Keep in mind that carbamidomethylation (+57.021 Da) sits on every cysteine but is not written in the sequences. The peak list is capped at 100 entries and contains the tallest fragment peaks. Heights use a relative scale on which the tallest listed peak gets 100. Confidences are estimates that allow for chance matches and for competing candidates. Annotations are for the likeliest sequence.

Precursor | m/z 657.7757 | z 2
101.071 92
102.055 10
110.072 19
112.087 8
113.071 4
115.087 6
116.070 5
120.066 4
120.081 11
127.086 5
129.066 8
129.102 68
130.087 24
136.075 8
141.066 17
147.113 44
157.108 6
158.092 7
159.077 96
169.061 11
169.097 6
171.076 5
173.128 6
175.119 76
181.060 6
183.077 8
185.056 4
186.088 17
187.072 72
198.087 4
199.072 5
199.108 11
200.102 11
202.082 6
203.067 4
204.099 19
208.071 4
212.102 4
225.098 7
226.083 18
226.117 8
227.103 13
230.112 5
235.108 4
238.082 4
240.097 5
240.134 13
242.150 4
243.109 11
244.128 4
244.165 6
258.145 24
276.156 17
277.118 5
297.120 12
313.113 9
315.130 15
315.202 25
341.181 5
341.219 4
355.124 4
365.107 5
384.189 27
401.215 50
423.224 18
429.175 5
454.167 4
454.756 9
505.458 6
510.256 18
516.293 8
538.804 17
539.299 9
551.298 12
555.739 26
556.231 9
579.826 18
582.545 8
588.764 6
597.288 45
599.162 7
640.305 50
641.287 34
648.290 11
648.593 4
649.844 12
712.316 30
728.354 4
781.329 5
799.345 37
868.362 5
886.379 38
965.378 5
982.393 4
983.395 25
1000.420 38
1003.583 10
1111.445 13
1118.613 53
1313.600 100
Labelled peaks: 101.071 imm Q; 102.055 imm E; 120.081 imm F; 129.102 y1-H2O; 130.087 y1-NH3; 147.113 y1; 159.077 a2; 169.061 b2-H2O; 187.072 b2; 258.145 y2-H2O; 276.156 y2; 297.120 b3-H2O; 315.130 b3; 423.224 y3; 429.175 b4; 510.256 y4; 555.739 y10-H2O²⁺; 556.231 y10-NH3²⁺; 597.288 y5; 712.316 y6; 781.329 y7-H2O; 799.345 y7; 868.362 y8-H2O; 886.379 y8; 983.395 y9-NH3; 1000.420 y9; 1111.445 y10-NH3
First choice: DAQNSSDSSFEK
Confidence: firm
PTMs: none
Formula: C52H79N15O25
Precursor mass error: -0.2 ppm
Cleavages seen: 10 of 11
Protein's organism: Homo sapiens

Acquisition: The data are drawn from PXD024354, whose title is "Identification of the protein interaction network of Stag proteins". The sample comes from Homo sapiens. The study maps chromatin-bound STAG1 (SA1) interaction partners in HCT116 cells with and without acute auxin-induced RAD21 (cohesin) degradation. SA1 immunoprecipitations from untreated, auxin-treated, control siRNA and SA1 siRNA cells, plus IgG mock pulldowns, were compared by label-free quantification in three biological replicates. The sample: strain: HCT116 RAD21-mAID-mClover OsTIR1; material: chromatin-bound protein immunoprecipitate. Protease: trypsin. The instrument was Q Exactive. The peak lists were processed by MaxQuant, which moves fragments of known charge to their 1+ m/z.